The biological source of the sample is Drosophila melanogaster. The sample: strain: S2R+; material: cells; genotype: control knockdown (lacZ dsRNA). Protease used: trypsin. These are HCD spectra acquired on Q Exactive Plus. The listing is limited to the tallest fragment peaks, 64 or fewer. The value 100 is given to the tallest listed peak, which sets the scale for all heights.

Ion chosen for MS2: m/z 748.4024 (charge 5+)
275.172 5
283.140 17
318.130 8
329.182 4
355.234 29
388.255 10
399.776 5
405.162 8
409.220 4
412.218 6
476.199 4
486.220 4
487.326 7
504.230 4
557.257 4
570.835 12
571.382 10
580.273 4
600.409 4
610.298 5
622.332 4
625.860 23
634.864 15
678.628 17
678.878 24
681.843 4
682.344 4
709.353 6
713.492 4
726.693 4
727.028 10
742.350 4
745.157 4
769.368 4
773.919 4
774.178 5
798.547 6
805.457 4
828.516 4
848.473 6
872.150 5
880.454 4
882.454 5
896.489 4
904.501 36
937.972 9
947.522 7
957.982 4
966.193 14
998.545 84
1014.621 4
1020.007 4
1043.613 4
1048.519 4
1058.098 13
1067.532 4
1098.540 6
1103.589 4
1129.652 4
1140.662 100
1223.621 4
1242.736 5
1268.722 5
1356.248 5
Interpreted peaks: 571.382 (y5); 798.547 (y7); 399.776 (y7^2); 1014.621 (y9); 1129.652 (y10); 1242.736 (y11); 896.489 (y15^2); 1058.098 (y18^2); 805.457 (y21^3); 848.473 (y22^3); 872.150 (y23^3); 1356.248 (y24^2); 904.501 (y24^3); 966.193 (y27^3); 998.545 (y28^3); 1103.589 (y31^3); 329.182 (b4); 412.218 (b5-H2O); 283.140 (internal-PGGA); 318.130 (internal-TTD); 405.162 (internal-STTD)
Candidate sequences: {"GIASTTDVPGGAPAEGNKPIIEEYKLDTDVKPTLLK": 0.90}
Mods: none; Calculated mass: 3736.9775 Da; Share of listed intensity explained: 39%; Measured neutral mass: 3736.976 Da; Residues whose order the peaks leave open: G1-S4, T6-V8, G10-A12, G16-K18, P19-I21, E22-K25, T28-D29, V30-K31, P32-K36
Probable second peptide in the scan: LLQPSQDLLVLQK, 2+, precursor 747.95. Ions: 275.172 (y2); 355.234 (b3); 388.255 (y3); 487.326 (y4); 600.409 (y5); 713.492 (y6); 828.516 (y7); 1043.613 (y9); 1140.662 (y10); 1268.722 (y11)